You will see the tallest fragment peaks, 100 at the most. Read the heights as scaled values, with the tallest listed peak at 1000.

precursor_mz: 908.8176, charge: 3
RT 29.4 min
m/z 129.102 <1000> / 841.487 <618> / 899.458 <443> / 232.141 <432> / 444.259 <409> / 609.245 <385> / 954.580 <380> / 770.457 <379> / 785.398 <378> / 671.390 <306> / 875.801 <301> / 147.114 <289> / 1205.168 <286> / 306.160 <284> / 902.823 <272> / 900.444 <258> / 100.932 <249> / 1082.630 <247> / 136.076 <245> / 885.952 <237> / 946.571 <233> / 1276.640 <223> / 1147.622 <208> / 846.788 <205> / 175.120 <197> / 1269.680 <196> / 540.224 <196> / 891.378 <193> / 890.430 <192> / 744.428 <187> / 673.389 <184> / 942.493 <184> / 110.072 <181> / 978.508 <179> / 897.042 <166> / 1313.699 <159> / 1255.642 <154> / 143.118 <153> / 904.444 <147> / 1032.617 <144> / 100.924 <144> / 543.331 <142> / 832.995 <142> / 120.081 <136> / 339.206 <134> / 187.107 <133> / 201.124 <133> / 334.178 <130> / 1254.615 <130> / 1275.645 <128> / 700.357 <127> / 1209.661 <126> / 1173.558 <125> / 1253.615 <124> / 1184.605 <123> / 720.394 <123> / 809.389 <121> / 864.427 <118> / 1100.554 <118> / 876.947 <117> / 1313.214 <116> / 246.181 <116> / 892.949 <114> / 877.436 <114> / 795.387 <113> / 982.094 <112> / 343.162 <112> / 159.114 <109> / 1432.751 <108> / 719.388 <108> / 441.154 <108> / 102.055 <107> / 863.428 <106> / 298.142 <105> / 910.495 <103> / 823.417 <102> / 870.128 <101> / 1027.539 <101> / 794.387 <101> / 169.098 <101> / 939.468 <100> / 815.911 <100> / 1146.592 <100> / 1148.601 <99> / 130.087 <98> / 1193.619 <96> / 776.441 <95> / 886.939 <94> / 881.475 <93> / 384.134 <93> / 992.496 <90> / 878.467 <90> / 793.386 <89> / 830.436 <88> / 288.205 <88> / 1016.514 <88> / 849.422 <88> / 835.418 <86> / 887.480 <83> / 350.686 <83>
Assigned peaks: 841.487 y8 | 444.259 y4 | 954.580 y9 | 770.457 y7 | 671.390 y6 | 875.801 y25+++ | 1205.168 y23++ | 902.823 precursor-H2O+++ | 1082.630 y10 | 885.952 b17++ | 946.571 y18++ | 846.788 y24+++ | 175.120 y1 | 1269.680 y24++ | 942.493 b18++ | 897.042 y17++ | 1032.617 y20++ | 543.331 y5 | 832.995 y16++ | 187.107 b2 | 1173.558 b11 | 876.947 b17-H2O++ | 1313.214 y25++ | 877.436 b17-NH3++ | 982.094 y19++ | 159.114 a2 | 102.055 imm. E | 298.142 b3-H2O | 1027.539 b20++ | 169.098 b2-H2O | 776.441 y15++
Possible identities:
* VSEDDDTAVKIINGGKQLAVQVPTAR - strong, 90%
Mods: none; Molecular formula: C116H198N34O41; Calculated monoisotopic mass: 2723.4454 Da; Intensity explained: 36%; Backbone bonds with an ion: 17 of 25; Protein: Methyl-coenzyme M reductase subunit beta (mcrB, Q6LWZ9); Protein positions: 95-120

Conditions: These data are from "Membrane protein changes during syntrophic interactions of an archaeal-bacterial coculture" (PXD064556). Species listed for the study: Nitratidesulfovibrio vulgaris str. Hildenborough and Methanococcus maripaludis S2. The sample: treatment: monoculture; material: whole cells; medium: CCMA medium, anaerobic, 37 °C; time: stationary phase. The proteins had been digested by trypsin. Spectra were recorded on Orbitrap Exploris 480 using HCD fragmentation.